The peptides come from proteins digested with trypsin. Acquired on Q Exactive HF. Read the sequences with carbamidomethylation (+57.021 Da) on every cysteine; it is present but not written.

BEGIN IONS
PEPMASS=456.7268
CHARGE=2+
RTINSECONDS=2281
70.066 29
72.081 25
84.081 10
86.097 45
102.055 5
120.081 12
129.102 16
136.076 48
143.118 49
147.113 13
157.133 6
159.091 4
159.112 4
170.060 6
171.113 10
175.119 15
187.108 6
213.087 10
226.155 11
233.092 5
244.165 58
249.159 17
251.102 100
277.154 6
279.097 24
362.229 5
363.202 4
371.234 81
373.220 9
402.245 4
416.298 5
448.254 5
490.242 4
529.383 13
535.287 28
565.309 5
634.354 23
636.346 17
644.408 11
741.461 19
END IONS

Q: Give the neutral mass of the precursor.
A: Result 911.439 Da; calc: (m/z − 1.00728) × 2.

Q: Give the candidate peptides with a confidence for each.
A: DYVSGFPK
How sure: confident, 99%

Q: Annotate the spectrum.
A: 70.066: immonium P, 72.081: immonium V, 84.081: immonium K-NH3, 120.081: immonium F, 129.102: y1-H2O, 136.076: immonium Y, 147.113: y1, 159.112: VS-CO internal, 187.108: VS internal, 226.155: y2-H2O, 244.165: y2, 251.102: a2, 279.097: b2, 373.220: y3-H2O, 448.254: y4, 535.287: y5, 634.354: y6

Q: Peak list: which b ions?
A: b2.

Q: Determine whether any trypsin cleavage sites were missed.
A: No site was missed.

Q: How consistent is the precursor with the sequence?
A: Referenced to the computed m/z of 456.7267, the error is +0.2 ppm.

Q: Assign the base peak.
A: The signal at m/z 251.102 corresponds to a2, namely the first 2 residues (DY), charge 1+, minus CO.